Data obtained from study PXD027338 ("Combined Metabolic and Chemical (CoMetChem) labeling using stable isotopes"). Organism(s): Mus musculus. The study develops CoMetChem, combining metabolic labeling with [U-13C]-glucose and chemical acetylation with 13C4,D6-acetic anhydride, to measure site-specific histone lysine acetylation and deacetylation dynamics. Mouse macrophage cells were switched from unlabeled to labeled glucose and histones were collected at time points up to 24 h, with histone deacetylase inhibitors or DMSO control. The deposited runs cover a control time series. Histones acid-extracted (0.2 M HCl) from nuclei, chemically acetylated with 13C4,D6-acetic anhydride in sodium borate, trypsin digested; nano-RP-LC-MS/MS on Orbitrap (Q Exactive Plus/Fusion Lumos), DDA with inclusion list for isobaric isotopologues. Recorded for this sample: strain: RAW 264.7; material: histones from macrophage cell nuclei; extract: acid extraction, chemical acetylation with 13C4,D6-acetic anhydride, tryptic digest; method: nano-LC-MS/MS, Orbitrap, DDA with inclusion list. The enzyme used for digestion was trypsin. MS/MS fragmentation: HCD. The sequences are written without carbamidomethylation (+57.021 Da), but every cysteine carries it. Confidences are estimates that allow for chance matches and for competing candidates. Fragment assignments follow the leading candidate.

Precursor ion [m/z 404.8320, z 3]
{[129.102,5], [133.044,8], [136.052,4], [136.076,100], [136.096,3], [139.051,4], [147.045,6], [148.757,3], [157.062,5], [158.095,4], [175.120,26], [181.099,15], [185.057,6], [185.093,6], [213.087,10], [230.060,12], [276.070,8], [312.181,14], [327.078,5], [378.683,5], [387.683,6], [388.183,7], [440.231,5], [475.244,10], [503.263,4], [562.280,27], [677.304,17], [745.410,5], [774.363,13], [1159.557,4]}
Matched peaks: {"136.076": "immonium Y", "562.280": "y(4)", "175.120": "y(1)", "677.304": "y(5)", "312.181": "y(2)", "774.363": "y(6)", "213.087": "int(DP)", "475.244": "y(3)", "133.044": "immonium C(cam)", "387.683": "y(6)++", "185.093": "int(DP-CO)", "378.683": "y(6)-H2O++", "158.095": "y(1)-NH3"}
Best hit: YCDPDSYHR
Confidence in the match: 99%
Elemental formula: C51H69N15O18S; Calculated mass: 1211.4666 Da; Explained intensity: 71%; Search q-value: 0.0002; From protein: Splicing factor U2AF 65 kDa subunit (U2af2, P26369); Residues: 463-471; Taxon: Mus musculus; Neutral mass: 1211.474 Da